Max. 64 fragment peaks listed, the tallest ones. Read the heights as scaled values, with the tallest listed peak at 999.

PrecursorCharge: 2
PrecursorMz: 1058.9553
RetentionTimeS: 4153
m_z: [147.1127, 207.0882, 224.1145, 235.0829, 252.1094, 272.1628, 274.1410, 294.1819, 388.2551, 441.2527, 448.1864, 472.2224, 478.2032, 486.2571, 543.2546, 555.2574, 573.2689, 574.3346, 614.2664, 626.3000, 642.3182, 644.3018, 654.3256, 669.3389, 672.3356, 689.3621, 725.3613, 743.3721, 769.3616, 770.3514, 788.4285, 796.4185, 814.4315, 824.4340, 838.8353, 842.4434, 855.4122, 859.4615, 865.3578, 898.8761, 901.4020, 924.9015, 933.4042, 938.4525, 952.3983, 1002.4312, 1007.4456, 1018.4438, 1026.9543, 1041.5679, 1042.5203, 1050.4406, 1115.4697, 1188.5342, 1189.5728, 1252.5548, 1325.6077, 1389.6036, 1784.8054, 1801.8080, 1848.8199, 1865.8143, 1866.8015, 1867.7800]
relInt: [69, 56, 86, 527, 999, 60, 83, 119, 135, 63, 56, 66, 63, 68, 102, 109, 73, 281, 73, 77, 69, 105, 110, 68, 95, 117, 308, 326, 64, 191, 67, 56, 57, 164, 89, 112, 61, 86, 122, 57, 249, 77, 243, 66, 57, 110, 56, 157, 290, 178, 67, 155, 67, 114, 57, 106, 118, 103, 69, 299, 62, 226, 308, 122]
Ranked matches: {"NHPESYHSYM(ox)WNNFFK": "99%"}
Mods: oxidation on M10
Chemical formula: C98H125N25O27S
Calculated monoisotopic mass: 2115.8897 Da
Matched intensity: 50%
Species: Homo sapiens
Neutral mass: 2115.896 Da
Order not fixed by the main ion series: N1-H2, P3-E4, S5-Y6
Labelled peaks:
252.1094: b2
235.0829: b2-NH3
1801.8080: y14-CH4SO
1026.9543: precursor-CH4SO(2+)
901.4020: y14-CH4SO(2+)
933.4042: y14(2+)
1865.8143: y14
1050.4406: precursor-NH3(2+)
865.3578: b7
294.1819: y2
1325.6077: y10-CH4SO
1002.4312: y7
1252.5548: y9
1389.6036: y10
838.8353: b13(2+)
224.1145: a2
924.9015: y14-NH3(2+)
147.1127: y1
669.3389: y5
1115.4697: b9
938.4525: y7-CH4SO
441.2527: y3
478.2032: b4
855.4122: y6
952.3983: b8

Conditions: The material is from Homo sapiens. Recorded for this sample: material: anti-Flag immunoprecipitate from whole-cell lysate; extract: Flag affinity pull-down, SDS-PAGE gel bands. Proteins were subjected to digestion with trypsin. For these measurements the instrument was Q Exactive HF and fragmentation was done by HCD.